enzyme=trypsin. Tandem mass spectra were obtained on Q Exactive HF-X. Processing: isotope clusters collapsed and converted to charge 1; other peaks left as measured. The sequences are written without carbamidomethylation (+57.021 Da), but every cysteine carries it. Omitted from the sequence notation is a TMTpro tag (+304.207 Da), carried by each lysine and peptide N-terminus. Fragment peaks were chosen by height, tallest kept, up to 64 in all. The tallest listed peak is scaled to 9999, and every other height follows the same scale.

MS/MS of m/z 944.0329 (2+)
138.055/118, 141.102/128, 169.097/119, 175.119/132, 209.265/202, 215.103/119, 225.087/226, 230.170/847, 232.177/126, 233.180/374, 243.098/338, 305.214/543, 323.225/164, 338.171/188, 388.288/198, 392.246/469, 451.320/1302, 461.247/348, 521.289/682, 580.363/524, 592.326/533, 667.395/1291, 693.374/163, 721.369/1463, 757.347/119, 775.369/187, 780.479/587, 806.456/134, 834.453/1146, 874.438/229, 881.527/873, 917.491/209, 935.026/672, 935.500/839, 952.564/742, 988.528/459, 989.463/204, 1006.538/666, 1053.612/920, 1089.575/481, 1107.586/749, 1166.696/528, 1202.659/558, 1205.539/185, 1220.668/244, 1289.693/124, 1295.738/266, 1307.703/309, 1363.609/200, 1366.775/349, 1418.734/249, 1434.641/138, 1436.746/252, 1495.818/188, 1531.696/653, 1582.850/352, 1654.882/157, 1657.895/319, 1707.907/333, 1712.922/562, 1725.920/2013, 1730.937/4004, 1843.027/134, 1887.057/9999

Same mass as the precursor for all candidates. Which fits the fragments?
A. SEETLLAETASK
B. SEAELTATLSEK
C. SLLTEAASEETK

Answer: B
The number of matched b and y ions is 6 for A, 22 for B and 4 for C.

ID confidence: firm, 99%
Fragment matches: y1 (451.32), y2 (580.36), y3 (667.40), y4 (780.48), y5 (881.53), y6 (952.56), y7 (1053.61), y8 (1166.70), y9 (1295.74), y10 (1366.78), y11 (1495.82), b1 (392.25), b2 (521.29), b3 (592.33), b4 (721.37), b5 (834.45), b6 (935.50), b7 (1006.54), b8 (1107.59), b9 (1220.67), b10 (1307.70), b11 (1436.75), b6-18 (917.49), b7-18 (988.53), b8-18 (1089.58), b9-18 (1202.66), b10-18 (1289.69), b11-18 (1418.73), a4 (693.37), a5 (806.46), parent-18^2+ (935.03), parent (1887.06), cleaved tag (305.21)